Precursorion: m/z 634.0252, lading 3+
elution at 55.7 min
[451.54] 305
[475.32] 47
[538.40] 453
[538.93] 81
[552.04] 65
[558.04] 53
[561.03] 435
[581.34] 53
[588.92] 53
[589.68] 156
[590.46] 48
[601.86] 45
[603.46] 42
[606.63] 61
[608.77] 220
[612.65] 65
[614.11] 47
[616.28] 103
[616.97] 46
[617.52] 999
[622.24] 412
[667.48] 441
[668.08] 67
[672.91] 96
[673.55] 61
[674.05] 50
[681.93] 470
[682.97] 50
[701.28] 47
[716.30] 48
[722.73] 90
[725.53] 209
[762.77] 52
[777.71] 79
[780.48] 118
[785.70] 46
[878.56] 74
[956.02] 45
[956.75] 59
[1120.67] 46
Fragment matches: 617.52 = b_9^2; 681.93 = b_10^2; 538.40 = y_2; 667.48 = y_3; 561.03 = b_8^2; 451.54 = y_1; 608.77 = b_9-H2O^2 or b_9-NH3^2; 725.53 = b_11^2; 780.48 = y_4; 672.91 = b_10-H2O^2; 878.56 = b_6; 475.32 = b_2; 1120.67 = b_8
Peptide call: (+304.21)-AVSNTTNQLESK(+304.21), probability 0.99
PTMs: a TMTpro tag on the N-terminus and a TMTpro tag on K12; Matched intensity: 66%; Backbone bonds with an ion: 6 of 11; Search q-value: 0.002; From protein: Kinectin (Ktn1, Q61595); Position in protein: 435-446; Taxon: Mus musculus; Measured neutral mass: 1899.054 Da; Order not shown by the fragments: A1-V2, S3-T6, N7-Q8

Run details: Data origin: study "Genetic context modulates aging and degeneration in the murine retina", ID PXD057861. This one is from Mus musculus. Protein digestion was performed with trypsin. Acquired on Orbitrap Eclipse with CID. Fragments were measured at unit resolution, so match them within 0.5 m/z.